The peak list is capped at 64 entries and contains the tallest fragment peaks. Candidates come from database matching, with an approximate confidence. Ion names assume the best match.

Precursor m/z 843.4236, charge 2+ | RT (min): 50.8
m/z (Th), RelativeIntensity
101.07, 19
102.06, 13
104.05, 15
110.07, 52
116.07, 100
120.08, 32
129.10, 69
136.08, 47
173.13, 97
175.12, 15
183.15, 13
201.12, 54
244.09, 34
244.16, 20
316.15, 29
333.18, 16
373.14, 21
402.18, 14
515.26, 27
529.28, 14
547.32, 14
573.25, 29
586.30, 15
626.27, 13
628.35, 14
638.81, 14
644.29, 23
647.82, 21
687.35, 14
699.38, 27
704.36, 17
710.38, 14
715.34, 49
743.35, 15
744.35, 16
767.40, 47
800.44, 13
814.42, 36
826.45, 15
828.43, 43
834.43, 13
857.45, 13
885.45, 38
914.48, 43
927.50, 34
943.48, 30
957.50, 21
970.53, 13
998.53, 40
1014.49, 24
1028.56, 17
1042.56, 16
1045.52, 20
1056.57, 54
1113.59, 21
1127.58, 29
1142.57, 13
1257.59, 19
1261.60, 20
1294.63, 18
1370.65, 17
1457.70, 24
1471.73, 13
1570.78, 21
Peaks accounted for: {"101.07": "imm(Q)", "102.06": "imm(E)", "110.07": "imm(H)", "116.07": "y1", "136.08": "imm(Y)", "173.13": "a2", "201.12": "b2", "316.15": "b3", "373.14": "int(DQE)", "402.18": "int(THY)", "515.26": "int(LTHY)", "529.28": "y4", "573.25": "b5", "626.27": "b6-H2O", "638.81": "b12-H2O++", "644.29": "b6", "647.82": "b12++", "743.35": "b7", "834.43": "prec-H2O++", "943.48": "y8", "1042.56": "y9", "1113.59": "y10", "1294.63": "b12", "1457.70": "b13", "1570.78": "b14"}
Candidate sequences: {"SLDQEAVEALTHYLP": "almost certain, 99%"}
Modified residues: none
Formula: C75H116N18O26
Calculated monoisotopic mass: 1684.8308 Da
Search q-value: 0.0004
Taxon: Akkermansia muciniphila
Residues whose order the peaks leave open: S1-L2, Q4-E5, E8-T11

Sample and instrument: The sample was taken from Akkermansia muciniphila ATCC BAA-835. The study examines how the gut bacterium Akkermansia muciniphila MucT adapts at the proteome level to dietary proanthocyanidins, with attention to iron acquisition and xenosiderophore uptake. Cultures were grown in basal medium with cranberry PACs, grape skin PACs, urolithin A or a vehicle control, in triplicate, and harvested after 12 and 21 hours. Recorded for this sample: strain: MucT (ATCC BAA-835); material: cells; medium: basal medium; treatment: vehicle control; time: 21 h. Cleaved with trypsin. MS/MS on Orbitrap Exploris 480, fragmentation by HCD.